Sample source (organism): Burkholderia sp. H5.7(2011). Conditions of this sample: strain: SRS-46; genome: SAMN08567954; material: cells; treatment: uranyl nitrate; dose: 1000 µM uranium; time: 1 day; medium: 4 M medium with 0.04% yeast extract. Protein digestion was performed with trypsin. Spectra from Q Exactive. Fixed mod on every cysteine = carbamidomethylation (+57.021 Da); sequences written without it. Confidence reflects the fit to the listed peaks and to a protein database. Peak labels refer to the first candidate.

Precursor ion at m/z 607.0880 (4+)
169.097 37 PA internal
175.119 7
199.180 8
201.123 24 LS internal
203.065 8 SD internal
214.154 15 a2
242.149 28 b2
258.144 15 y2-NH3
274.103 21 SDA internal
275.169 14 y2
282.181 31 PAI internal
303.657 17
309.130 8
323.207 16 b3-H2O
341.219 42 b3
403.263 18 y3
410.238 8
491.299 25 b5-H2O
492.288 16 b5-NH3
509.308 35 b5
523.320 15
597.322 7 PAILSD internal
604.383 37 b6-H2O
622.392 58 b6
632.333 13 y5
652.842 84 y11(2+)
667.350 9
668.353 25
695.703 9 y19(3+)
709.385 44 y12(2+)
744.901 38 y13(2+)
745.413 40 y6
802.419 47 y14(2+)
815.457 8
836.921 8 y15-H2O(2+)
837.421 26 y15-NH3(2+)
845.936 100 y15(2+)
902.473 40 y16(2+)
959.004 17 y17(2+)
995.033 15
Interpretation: QLVPAILSDALSENKTLNDKQK (confidence 99%)
PTMs: none; Monoisotopic mass: 2424.3224 Da; Precursor mass error: +0.2 ppm; Share of listed intensity explained: 88%; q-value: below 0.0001